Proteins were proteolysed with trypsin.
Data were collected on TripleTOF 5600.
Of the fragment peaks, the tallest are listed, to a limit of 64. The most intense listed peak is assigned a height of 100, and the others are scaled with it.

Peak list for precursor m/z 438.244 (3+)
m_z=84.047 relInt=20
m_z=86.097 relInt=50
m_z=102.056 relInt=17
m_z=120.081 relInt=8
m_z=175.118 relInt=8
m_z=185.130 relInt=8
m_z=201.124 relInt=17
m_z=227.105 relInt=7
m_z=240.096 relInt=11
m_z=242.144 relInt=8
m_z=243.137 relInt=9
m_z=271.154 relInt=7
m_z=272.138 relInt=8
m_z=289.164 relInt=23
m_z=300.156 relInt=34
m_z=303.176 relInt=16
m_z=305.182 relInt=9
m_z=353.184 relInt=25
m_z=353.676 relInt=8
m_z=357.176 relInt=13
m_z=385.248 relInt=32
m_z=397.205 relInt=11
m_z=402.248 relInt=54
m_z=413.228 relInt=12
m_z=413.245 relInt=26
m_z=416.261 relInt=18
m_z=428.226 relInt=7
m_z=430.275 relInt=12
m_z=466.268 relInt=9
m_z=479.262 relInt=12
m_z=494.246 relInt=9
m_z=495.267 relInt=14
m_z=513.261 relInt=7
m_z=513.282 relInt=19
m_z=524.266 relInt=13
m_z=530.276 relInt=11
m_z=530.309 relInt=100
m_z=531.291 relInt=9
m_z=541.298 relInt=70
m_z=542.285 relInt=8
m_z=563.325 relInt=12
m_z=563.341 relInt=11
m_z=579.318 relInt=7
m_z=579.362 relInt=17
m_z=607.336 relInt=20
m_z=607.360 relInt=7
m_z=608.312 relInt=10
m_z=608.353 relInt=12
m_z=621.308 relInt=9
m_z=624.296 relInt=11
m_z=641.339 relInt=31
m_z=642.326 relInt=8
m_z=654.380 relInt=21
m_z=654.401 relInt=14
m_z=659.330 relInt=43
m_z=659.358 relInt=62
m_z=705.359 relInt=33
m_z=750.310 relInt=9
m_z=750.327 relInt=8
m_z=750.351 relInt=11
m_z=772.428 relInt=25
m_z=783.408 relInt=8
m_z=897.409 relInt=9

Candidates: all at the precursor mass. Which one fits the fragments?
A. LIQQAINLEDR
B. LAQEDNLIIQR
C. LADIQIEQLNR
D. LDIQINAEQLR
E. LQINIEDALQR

It is C, LADIQIEQLNR. b and y ions with a match: 1 for A, 4 for B, 11 for C, 2 for D and 3 for E.

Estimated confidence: 99%
Fragment annotation:
* 530.309 = y4
* 541.298 = b5
* 659.358 = y5
* 402.248 = y3
* 86.097 = Imm-L/I
* 300.156 = b3
* 385.248 = a4
* 641.339 = y5-H2O
* 413.245 = b4
* 772.428 = y6
* 289.164 = y2
* 654.380 = b6
* 513.282 = y4-NH3
* 102.056 = Imm-E
* 357.176 = int DIQ
* 524.266 = b5-NH3
* 243.137 = int IE
* 175.118 = y1
* 642.326 = y5-NH3
* 272.138 = y2-NH3
* 185.130 = b2
* 271.154 = y2-H2O